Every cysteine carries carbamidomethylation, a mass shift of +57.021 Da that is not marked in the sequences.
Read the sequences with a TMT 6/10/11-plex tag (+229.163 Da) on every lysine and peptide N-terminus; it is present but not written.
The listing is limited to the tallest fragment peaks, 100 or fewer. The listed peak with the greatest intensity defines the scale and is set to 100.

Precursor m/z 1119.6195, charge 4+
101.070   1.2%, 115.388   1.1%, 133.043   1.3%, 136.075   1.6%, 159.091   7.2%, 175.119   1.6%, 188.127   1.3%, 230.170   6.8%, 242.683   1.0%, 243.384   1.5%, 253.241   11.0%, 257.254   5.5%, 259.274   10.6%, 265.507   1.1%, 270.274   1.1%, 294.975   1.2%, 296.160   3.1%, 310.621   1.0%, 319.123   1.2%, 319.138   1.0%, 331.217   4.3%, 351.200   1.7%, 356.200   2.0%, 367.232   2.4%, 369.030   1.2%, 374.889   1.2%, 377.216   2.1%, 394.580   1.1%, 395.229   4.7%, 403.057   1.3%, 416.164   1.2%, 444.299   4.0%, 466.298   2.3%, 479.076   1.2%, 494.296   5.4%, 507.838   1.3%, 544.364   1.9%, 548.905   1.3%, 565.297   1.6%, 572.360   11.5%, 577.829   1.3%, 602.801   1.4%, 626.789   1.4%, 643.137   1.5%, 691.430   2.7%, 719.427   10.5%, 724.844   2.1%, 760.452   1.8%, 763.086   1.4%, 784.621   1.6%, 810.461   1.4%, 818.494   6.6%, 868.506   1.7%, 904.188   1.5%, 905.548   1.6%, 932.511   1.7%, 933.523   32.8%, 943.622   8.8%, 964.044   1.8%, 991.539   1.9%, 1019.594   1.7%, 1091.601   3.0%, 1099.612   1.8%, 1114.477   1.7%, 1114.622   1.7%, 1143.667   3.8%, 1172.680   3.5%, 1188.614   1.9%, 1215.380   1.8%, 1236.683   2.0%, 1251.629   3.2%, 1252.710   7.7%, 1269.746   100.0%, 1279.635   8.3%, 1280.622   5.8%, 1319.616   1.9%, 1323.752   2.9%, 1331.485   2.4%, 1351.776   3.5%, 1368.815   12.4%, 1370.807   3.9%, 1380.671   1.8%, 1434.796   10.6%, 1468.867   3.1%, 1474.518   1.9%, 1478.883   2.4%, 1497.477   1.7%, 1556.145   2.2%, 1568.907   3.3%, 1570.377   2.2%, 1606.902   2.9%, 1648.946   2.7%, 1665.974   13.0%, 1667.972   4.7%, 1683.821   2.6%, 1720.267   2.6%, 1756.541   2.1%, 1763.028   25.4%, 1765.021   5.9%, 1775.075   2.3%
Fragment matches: y1 +R 175.119; y6 943.622; y9 +GGD 1172.680; y10 +P 1269.746; y11 +V 1368.815; y14 +PTV 1665.974; y15 +P 1763.028; b1 +T 331.217; b2 +I 444.299; b3 +Q 572.360; b4 +F 719.427; b5 +V 818.494; b6 +D 933.523; b8 +WC 1279.635; y10-NH3 1252.710; y11-NH3 1351.776; y14-NH3 1648.946; a3 544.364; a4 691.430; a8 1251.629; int PPT 296.160; int PPTV 395.229; int PPTVV 494.296; int PTGFK 760.452; imm(Q) 101.070; imm(C(cam)) 133.043; imm(Y) 136.075; imm(W) 159.091; whole tag 230.170
Proposed sequence: TIQFVDWCPTGFKVGINYQPPTVVPGGDLAKVQR
Confidence: 0.90
Competing matches: none in contention
PTMs: only the fixed ones
Chemical formula: C198[13C]12H327N48[15N]3O54S
Matched intensity: 63%
Cleavages seen: 14 of 33
Measured neutral mass: 4474.449 Da

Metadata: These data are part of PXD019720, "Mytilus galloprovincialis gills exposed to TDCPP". Species of origin: Mytilus galloprovincialis. Conditions of this sample: run type: fraction series; material: gills; mixed conditions: control, solvent control (acetone) and TDCPP 10 µg/L at 7 and 28 days; extract: high pH reversed-phase peptide fraction; fraction: fraction 8. For digestion, trypsin was used. Instrument used: LTQ Orbitrap Elite.